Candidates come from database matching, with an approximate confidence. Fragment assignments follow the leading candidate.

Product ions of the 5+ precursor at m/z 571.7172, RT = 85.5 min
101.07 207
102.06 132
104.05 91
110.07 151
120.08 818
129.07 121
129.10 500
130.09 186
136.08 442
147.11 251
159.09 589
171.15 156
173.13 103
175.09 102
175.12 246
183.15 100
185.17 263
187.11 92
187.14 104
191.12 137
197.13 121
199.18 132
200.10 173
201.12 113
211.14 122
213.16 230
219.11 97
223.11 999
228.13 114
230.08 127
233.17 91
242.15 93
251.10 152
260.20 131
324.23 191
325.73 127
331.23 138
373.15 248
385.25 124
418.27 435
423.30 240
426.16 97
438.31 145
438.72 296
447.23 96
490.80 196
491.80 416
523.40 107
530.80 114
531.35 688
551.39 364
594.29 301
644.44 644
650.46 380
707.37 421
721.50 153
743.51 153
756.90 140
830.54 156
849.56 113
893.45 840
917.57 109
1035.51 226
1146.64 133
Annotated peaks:
- 531.35: y5
- 644.44: y6
- 129.10: y1-H2O
- 418.27: y4
- 650.46: b6
- 551.39: b5
- 147.11: y1
- 423.30: int. VPIL
- 101.07: imm(Q)
- 324.23: int. PIL
- 130.09: y1-NH3
- 830.54: y8
- 743.51: y7
- 721.50: b7
- 438.31: b4
- 331.23: y3
- 1146.64: y11
- 102.06: imm(E)
- 260.20: y2
- 325.73: b6^2+
- 385.25: int. IISA
- 211.14: b2-NH3
- 201.12: y4-NH3^2+
- 849.56: b8
- 917.57: y9
- 523.40: a5
Rank 1: KVPILVAQEGESSQQLNDSSVIISALK selected as M+1 90%
Molecular formula: C124H213N33O43
Calculated monoisotopic mass: 2852.5495 Da
Bond coverage: 15 of 26
Protein's organism: Homo sapiens
Precursor neutral mass: 2853.550 Da (M+1 peak)
Residues the ladder does not order: K1-I4, E9-L16, N17-D18

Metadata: Sampled organism(s): Homo sapiens. Sample conditions: material: bladder tissue; method: LC-MS/MS, Q Exactive HF. Digestion: trypsin. The fragments were produced by HCD.